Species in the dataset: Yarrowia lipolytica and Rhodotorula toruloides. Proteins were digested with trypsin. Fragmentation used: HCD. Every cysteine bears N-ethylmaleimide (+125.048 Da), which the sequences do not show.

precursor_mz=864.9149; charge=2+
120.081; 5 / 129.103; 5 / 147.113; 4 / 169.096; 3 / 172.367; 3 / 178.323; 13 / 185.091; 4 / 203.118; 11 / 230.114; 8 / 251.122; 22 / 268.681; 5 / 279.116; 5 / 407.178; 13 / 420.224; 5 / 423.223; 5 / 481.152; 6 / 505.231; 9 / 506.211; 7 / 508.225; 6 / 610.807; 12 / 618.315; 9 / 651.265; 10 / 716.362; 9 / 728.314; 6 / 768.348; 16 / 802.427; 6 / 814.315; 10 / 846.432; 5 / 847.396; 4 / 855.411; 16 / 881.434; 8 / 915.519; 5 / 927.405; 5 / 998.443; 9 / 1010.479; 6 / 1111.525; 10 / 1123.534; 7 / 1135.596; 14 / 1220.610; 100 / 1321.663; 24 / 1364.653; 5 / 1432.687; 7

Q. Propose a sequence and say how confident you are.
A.
- CHDLGYIAILDENK (prob. 0.99)

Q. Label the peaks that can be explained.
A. 147.113 y1, 505.231 y4, 618.315 y5, 802.427 y7, 915.519 y8, 1135.596 y10, 481.152 b3, 651.265 b5, 814.315 b6, 927.405 b7, 998.443 b8, 1111.525 b9, 129.103 y1-H2O
Probable co-eluting peptide: FMQTPLEIYVDDEK, 2+, precursor 864.41. Ions: 279.116 b2, 407.178 b3, 506.211 y4, 508.225 b4, 768.348 y6, 881.434 y7, 1220.610 y10, 1321.663 y11